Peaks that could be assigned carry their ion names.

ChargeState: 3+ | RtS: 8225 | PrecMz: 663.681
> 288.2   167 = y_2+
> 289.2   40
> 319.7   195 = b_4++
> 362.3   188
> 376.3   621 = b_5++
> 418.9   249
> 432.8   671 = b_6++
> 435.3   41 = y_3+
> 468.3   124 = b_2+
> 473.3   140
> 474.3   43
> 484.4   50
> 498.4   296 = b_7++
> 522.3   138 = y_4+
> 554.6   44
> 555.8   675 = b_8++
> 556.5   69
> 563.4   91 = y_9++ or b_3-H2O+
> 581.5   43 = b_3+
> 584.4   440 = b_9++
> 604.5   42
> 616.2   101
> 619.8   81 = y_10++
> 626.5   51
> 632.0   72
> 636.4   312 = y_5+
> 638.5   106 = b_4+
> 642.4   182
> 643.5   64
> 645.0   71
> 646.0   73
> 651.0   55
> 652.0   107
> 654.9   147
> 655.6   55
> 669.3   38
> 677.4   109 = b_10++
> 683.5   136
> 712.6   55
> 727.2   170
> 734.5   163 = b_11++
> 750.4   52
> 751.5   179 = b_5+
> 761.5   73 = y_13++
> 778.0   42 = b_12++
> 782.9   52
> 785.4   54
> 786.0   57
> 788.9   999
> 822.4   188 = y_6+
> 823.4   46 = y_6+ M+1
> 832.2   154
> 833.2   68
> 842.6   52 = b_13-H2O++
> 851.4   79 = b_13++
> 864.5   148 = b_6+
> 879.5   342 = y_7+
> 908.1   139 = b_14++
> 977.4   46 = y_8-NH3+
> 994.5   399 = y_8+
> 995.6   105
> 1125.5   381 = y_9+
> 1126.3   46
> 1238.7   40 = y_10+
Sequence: (+229.16)-THLGLIMDGWNSM(+15.99)IR
P(correct): 99%
Other contenders: n/a
Mods: a TMT 6/10/11-plex tag on the N-terminus and oxidation on M13 | Chemical formula: C84[13C]4H142N23[15N]O24S2 | Intensity explained: 63% | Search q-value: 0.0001 | Protein: Phosphatidylinositol-3-phosphatase SAC1 (SACM1L, Q9NTJ5) | Residues: 466-480 | Organism: Homo sapiens | Order not shown by the fragments: T1-H2

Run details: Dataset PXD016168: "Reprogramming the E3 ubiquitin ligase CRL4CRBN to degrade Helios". The sample is from Homo sapiens. Digest: trypsin. Fragmentation: CID; instrument: Orbitrap Fusion Lumos. Fragment m/z values are accurate only to about 0.5.